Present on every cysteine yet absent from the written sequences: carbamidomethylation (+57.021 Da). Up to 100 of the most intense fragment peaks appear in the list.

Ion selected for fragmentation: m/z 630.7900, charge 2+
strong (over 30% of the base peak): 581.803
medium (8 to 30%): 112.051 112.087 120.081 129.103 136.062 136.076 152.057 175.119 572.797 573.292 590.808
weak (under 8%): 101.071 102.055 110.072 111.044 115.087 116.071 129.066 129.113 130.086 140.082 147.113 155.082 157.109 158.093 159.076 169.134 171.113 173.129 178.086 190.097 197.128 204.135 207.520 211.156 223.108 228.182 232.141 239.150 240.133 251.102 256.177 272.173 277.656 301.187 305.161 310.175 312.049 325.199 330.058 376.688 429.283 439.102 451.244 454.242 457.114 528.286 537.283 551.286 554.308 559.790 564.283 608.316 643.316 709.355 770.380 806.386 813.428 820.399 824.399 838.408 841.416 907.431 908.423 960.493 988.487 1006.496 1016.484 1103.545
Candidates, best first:
  RVS[Phospho]ETGTGAFR (prob. 99%)
Monoisotopic mass: 1259.5660 Da
Precursor error: -0.4 ppm
Ions assigned: 101.071 GA-CO internal, 102.055 immonium E, 112.087 immonium R-NH3, 120.081 immonium F, 129.066 GA internal, 129.113 a1, 157.109 y1-H2O, 158.093 y1-NH3, 159.076 TG internal, 175.119 y1, 228.182 a2, 239.150 b2-NH3, 256.177 b2, 305.161 y2-NH3, 325.199 b3-H3PO4, 454.242 b4-H3PO4, 581.803 prec-H3PO4++, 608.316 y6, 770.380 b8-H3PO4, 820.399 y8-H2O, 838.408 y8, 841.416 b9-H3PO4, 907.431 y9-H3PO4, 908.423 y9-H3PO4 iso1, 988.487 b10-H3PO4, 1006.496 y10-H3PO4

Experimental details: organism=Neurospora crassa. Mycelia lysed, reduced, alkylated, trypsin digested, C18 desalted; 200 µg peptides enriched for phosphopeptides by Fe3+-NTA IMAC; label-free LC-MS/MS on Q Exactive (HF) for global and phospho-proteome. Experimental condition: strain: FGSC 2489; genotype: wild type; medium: Vogel's salts, pre-grown on 2% sucrose; treatment: D-xylose; dose: 2 mM; time: 2 minute; extract: IMAC phosphopeptide enrichment.